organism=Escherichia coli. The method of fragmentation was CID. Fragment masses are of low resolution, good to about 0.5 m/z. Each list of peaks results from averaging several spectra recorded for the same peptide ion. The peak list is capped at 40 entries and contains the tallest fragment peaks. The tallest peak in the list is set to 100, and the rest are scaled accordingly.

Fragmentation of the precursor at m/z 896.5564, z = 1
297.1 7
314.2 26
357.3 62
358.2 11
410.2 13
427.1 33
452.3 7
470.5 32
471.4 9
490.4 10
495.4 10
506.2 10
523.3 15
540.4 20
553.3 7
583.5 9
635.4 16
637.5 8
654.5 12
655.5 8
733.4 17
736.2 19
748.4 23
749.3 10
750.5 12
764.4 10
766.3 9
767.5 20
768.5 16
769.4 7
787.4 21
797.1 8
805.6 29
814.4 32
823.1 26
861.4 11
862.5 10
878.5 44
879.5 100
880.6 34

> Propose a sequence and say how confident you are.
NQAILPLK (high)

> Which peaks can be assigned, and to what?
314.2 -> b3+ | 357.3 -> y3+ | 358.2 -> y3+ isotope | 470.5 -> y4+ | 471.4 -> y4+ isotope | 540.4 -> b5+ | 583.5 -> y5+ | 654.5 -> y6+ | 750.5 -> b7+ | 878.5 -> p-H2O+